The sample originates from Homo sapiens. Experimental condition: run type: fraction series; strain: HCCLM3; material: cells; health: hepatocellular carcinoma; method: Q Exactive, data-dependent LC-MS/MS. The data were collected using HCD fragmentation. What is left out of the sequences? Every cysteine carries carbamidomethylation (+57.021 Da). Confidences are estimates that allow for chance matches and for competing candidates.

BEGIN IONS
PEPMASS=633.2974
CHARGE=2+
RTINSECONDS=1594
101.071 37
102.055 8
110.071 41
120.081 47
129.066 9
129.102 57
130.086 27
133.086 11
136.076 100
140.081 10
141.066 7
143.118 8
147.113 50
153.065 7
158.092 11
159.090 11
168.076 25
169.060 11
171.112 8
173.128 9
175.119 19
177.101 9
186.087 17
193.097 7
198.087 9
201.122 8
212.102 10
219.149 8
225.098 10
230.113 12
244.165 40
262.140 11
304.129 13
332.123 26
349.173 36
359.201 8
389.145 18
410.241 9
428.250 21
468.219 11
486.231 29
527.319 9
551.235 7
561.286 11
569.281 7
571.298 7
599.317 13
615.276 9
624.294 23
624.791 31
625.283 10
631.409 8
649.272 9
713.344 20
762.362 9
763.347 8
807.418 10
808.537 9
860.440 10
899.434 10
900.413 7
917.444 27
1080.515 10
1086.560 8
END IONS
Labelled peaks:
147.11,y(1)
262.14,y(2)
349.17,y(3)
486.23,y(4)
599.32,y(5)
713.34,y(6)
860.44,y(7)
1080.52,y(9)
569.28,y(10)^2
186.09,b(2)
917.44,b(8)
129.10,y(1)-18
130.09,y(1)-17
468.22,y(4)-18
168.08,b(2)-18
169.06,b(2)-17
332.12,b(3)-17
389.15,b(4)-17
649.27,b(6)-18
762.36,b(7)-18
763.35,b(7)-17
899.43,b(8)-18
900.41,b(8)-17
551.24,b(10)-18^2
101.07,a(1)
158.09,a(2)
624.29,parent-18^2
624.79,parent-17^2
225.10,HS internal
110.07,Imm-H
120.08,Imm-F
136.08,Imm-Y
Ranking:
- QGYGFNLHSDK (confidence 99%)
PTMs: none | Monoisotopic mass: 1264.5836 Da | Precursor mass error: -2.7 ppm | Matched intensity: 69% | Backbone bonds with an ion: 9 of 10 | Taxon: Homo sapiens | Observed mass: 1264.580 Da | Order not fixed by the main ion series: Y3-G4